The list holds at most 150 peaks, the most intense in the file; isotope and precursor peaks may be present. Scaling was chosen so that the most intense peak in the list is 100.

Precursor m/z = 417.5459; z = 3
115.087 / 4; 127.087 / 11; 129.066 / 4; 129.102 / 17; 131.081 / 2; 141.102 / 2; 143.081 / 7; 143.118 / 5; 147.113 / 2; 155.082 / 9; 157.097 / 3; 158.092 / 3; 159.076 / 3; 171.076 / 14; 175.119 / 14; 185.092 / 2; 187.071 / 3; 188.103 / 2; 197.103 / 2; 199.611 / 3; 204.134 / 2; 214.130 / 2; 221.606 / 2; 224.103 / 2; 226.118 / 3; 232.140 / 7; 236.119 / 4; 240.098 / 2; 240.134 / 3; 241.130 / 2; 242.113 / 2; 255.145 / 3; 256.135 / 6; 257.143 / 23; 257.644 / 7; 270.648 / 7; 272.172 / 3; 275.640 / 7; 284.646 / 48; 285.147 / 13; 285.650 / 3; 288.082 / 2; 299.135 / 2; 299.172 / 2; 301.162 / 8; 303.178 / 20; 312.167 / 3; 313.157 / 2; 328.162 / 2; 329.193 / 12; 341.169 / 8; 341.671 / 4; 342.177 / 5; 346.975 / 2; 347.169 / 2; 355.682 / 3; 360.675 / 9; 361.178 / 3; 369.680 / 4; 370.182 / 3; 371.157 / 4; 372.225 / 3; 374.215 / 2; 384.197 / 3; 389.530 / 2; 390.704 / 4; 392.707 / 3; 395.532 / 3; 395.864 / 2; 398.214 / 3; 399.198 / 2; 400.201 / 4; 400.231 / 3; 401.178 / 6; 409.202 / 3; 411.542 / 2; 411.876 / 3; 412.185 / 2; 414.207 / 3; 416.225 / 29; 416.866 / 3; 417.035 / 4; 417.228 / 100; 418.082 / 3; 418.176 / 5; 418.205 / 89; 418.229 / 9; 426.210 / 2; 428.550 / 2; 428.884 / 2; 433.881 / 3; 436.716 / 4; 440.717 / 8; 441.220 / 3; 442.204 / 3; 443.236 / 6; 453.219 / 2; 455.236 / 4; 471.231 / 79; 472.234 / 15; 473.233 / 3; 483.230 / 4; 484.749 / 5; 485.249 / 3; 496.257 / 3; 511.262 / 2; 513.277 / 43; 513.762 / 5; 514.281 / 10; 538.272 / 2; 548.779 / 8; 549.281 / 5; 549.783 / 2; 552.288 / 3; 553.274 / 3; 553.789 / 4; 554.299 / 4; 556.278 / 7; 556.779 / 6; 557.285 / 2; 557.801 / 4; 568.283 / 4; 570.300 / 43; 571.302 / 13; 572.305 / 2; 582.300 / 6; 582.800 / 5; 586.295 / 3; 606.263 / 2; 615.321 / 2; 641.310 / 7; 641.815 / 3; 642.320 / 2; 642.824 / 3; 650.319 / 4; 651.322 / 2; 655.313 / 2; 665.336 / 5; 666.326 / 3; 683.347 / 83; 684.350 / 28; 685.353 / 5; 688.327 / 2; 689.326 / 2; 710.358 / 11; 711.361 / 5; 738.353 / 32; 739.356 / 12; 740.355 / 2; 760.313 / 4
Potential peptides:
- AGERGPPGPQ(+0.98)GAR, probability 0.95
Chemical formula: C51H83N19O18
Theoretical neutral mass: 1249.6163 Da
Precursor mass error: -0.4 ppm
Explained intensity: 31%
Bond coverage: 7 of 12
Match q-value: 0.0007
From protein: Collagen alpha-1(II) chain (COL2A1, P02458)
Residues: 263-275
Species: Homo sapiens
Observed mass: 1249.616 Da
Assigned peaks: 129.066 is b2 | 158.092 is y1-NH3 | 175.119 is y1 | 236.119 is b5²⁺ | 240.098 is b3-H2O | 275.640 is b6-H2O²⁺ | 284.646 is b6²⁺ | 285.147 is b6²⁺+i | 285.650 is b6²⁺+2i | 303.178 is y3 | 342.177 is y7²⁺ | 390.704 is y8²⁺ | 411.542 is precursor-H2O³⁺ | 411.876 is precursor-H2O³⁺+i | 414.207 is b4 | 443.236 is a5 | 453.219 is b5-H2O | 471.231 is b5 | 472.234 is b5+i | 473.233 is b5+2i | 553.274 is y11-NH3²⁺ | 568.283 is b6 | 586.295 is y6 | 665.336 is b7 | 666.326 is y7-NH3 | 683.347 is y7 | 684.350 is y7+i | 685.353 is y7+2i

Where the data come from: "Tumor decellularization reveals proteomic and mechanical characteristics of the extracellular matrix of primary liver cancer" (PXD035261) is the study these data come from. This sample is of Homo sapiens origin. The peptides result from digestion with trypsin. How were the spectra acquired? On Orbitrap Fusion Lumos, using HCD.